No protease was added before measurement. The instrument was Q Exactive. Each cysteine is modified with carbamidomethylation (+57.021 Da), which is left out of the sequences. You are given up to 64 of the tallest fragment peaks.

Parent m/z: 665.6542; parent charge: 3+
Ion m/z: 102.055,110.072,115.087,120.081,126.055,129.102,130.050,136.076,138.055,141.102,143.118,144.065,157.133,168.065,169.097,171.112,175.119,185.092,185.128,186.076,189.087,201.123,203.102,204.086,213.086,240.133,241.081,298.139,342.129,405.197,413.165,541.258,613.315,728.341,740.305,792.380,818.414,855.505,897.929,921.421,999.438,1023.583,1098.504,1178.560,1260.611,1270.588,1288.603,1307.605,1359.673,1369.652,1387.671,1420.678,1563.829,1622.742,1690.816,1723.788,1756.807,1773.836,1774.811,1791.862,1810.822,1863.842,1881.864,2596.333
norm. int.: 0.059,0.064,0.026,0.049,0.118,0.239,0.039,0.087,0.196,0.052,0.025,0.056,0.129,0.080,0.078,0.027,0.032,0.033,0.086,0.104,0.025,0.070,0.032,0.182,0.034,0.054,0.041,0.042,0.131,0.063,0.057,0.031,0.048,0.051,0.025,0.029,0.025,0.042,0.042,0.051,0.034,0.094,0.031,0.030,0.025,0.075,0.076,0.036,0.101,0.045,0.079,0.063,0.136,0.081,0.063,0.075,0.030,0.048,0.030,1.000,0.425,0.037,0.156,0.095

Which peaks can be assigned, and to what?
y_7 at 792.380; y_8 +E at 921.421; y_10 +EK at 1178.560; y_11 +E at 1307.605; y_12 +I at 1420.678; y_14 +SD at 1622.742; y_15 +T at 1723.788; y_16 +S at 1810.822; y_17 +A at 1881.864; b_2 +LA at 185.128; b_17 at 1863.842; y_2-H2O at 201.123; a_2 at 157.133; imm. E at 102.055

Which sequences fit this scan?
LASTSDIEEKENRESSSL
Est. probability: 0.99

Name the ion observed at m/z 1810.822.
m/z 1810.822 is due to y_16, that is, the last 16 residues (STSDIEEKENRESSSL), charge 1+.

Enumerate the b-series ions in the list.
b2 and b17.

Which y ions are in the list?
y7, y8, y10, y11, y12, y14, y15, y16 and y17.

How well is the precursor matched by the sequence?
Compared with the calculated m/z (665.6553), the error amounts to -1.6 ppm.